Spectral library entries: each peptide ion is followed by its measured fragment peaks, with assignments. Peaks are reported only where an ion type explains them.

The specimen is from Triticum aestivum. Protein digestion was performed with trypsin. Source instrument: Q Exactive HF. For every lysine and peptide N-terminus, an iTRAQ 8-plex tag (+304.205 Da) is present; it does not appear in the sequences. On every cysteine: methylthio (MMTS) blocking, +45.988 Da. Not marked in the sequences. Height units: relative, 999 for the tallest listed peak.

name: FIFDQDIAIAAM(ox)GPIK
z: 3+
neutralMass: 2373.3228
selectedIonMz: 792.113
MZ: [101.071, 305.210, 451.314, 452.280, 565.361, 661.451, 712.429, 718.473, 801.506, 827.456, 865.511, 936.547, 955.519, 1007.572, 1070.540, 1183.626, 1254.663]
int: [263, 204, 658, 404, 434, 268, 161, 518, 144, 294, 147, 138, 126, 123, 999, 211, 560]
ion: ["immonium Q", "intact tag", "y1", "b1", "b2", "y3", "b3", "y4", "y5-CH4SO", "b4", "y5", "y6", "b5", "y7", "b6", "b7", "b8"]
Confidence: 99%

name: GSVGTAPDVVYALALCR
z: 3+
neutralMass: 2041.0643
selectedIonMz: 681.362
MZ: [136.075, 158.092, 175.119, 312.154, 449.264, 508.238, 548.330, 605.351, 621.319, 688.391, 692.357, 706.399, 759.430, 777.437, 855.419, 954.487, 989.517, 1053.549, 1088.580, 1265.631]
int: [664, 194, 766, 407, 288, 329, 239, 255, 353, 429, 570, 362, 261, 811, 999, 425, 805, 189, 304, 288]
ion: ["immonium Y", "y1-NH3", "y1", "int PDV", "b2", "y4", "b3", "b4", "y5", "b5-H2O", "y6", "b5", "b6-H2O", "b6", "y7", "y8", "b8", "y9", "b9", "y11"]
Confidence: 99%

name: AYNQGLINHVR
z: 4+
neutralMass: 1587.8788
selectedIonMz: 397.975
MZ: [101.071, 110.071, 112.087, 136.075, 158.092, 175.118, 263.147, 274.186, 305.210, 376.247, 394.218, 411.245, 525.288, 539.306, 638.373, 751.454, 808.474]
int: [82, 454, 68, 999, 117, 589, 67, 110, 227, 548, 57, 129, 298, 80, 254, 53, 110]
ion: ["immonium Q", "immonium H", "immonium R-NH3", "immonium Y", "y1-NH3", "y1", "y4^2", "y2", "intact tag", "b1", "y3-NH3", "y3", "y4", "b2", "y5", "y6", "y7"]
Confidence: 99%

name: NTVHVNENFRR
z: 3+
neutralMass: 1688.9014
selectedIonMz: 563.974
MZ: [110.071, 112.087, 157.108, 175.119, 209.139, 237.134, 239.646, 351.178, 378.717, 419.252, 467.745, 492.304, 502.289, 520.300, 536.272, 558.299, 575.298, 591.372, 601.357, 606.810, 619.367, 756.427, 758.396, 818.391, 835.412, 917.461, 934.486, 1054.517]
int: [999, 136, 73, 618, 67, 92, 37, 43, 213, 193, 38, 52, 130, 288, 148, 203, 39, 85, 88, 58, 286, 51, 49, 143, 70, 144, 69, 42]
ion: ["immonium H", "immonium R-NH3", "y1-H2O", "y1", "int VH-CO", "int VH", "y3^2", "int HVN", "b4^2", "b1", "y7^2", "a2", "b2-H2O", "b2", "y8^2", "p-NH3^3", "y4-NH3", "a3", "b3-H2O", "b8^2", "b3", "b4", "b10^2", "y6-NH3", "y6", "y7-NH3", "y7", "y8-NH3"]
Confidence: 99%

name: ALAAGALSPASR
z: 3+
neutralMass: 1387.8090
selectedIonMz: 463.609
MZ: [175.118, 215.624, 376.246, 413.213, 430.240, 461.335, 489.329, 517.271, 560.366, 630.356, 631.409, 688.424, 701.392, 758.412, 759.472, 829.449]
int: [754, 230, 996, 212, 931, 185, 954, 999, 972, 557, 184, 742, 391, 492, 375, 164]
ion: ["y1", "y4^2", "b1", "y4-NH3", "y4", "a2", "b2", "y5", "b3", "y6", "b4", "b5", "y7", "y8", "b6", "y9"]
Confidence: 99%